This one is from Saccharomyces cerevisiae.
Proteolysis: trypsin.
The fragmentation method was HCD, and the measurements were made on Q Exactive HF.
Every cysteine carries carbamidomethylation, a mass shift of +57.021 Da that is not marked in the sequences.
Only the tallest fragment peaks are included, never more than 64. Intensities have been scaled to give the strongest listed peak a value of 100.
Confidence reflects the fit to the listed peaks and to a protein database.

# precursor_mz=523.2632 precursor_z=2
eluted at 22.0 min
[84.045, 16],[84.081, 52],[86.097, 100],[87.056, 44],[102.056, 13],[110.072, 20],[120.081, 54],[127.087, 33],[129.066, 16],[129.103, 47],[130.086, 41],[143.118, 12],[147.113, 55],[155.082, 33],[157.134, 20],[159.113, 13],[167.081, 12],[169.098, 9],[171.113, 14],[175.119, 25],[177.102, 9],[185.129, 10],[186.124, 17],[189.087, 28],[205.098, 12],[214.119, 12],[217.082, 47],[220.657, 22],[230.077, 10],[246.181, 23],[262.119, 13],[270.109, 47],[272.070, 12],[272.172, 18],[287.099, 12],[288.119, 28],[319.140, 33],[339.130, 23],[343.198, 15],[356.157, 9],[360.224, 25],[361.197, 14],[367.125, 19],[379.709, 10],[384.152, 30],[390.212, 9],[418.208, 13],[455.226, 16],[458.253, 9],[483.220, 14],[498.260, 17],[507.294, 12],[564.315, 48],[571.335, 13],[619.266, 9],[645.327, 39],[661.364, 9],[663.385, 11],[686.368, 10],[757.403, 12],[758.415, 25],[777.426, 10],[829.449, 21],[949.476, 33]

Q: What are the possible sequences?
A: SEAIFHWR
Confidence in the match: firm

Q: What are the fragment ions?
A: 86.10 = immonium L/I, 120.08 = immonium F, 217.08 = b2, 270.11 = b3-18, 645.33 = y4, 288.12 = b3, 189.09 = a2, 758.42 = y5, 175.12 = y1, 829.45 = y6, 110.07 = immonium H, 498.26 = y3, 84.05 = immonium E-18, 361.20 = y2, 102.06 = immonium E, 379.71 = y5^2

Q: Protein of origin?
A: Pleiotropic ABC efflux transporter of multiple drugs (PDR5, P33302), residues 865 to 872; number of other genes with the same peptide: 1.